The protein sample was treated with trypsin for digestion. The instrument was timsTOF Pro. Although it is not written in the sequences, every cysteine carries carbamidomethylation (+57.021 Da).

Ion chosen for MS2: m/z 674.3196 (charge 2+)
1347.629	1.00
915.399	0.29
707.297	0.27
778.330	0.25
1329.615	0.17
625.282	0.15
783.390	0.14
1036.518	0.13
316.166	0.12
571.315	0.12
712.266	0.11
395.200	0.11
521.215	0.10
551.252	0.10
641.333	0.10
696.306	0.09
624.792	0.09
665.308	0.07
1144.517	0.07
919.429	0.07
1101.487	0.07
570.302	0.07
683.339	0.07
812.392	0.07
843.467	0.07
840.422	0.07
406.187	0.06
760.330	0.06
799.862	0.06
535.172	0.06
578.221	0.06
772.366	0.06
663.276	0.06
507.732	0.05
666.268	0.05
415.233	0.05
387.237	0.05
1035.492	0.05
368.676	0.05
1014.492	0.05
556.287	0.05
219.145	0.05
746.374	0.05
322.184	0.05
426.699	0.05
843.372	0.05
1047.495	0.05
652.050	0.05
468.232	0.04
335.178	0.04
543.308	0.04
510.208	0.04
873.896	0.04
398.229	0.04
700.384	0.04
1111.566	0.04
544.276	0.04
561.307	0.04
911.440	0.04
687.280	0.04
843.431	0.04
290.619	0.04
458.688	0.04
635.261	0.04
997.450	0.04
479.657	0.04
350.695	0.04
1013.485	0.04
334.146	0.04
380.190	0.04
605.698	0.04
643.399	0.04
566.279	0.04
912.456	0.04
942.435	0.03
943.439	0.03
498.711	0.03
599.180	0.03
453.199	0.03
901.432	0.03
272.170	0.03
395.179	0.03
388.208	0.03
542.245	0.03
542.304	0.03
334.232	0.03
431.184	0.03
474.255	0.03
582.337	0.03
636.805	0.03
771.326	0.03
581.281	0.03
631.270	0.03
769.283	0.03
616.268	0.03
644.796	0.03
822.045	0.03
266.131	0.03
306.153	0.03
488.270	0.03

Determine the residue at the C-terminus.
Residue: lysine (K).

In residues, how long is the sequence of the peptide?
It has 12 residues.

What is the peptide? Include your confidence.
VFSVHAWDSDGK
Conf.: confident

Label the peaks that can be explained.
{"406.187": "y4+", "521.215": "y5+", "707.297": "y6+", "778.330": "y7+", "915.399": "y8+", "507.732": "y9++", "1101.487": "y10+", "551.252": "y10++", "624.792": "y11++", "570.302": "b5+", "641.333": "b6+", "942.435": "b8+", "1144.517": "b10+", "760.330": "y7-H2O+", "997.450": "y9-NH3+", "542.245": "y10-H2O++", "616.268": "y11-NH3++", "316.166": "b3-H2O+", "415.233": "b4-H2O+", "219.145": "a2+", "542.304": "a5+", "665.308": "precursor-H2O++", "1347.629": "precursor+", "395.179": "int HAW", "395.200": "int SVHA", "510.208": "int HAWD", "943.439": "b8+ isotope"}

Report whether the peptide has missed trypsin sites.
There are none.

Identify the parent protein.
Cadherin-1 (LOC113106334, A0A6P6PS88, Carassius auratus), residues 98 to 109.

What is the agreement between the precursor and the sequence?
Calculated m/z: 674.3200; error: -0.6 ppm.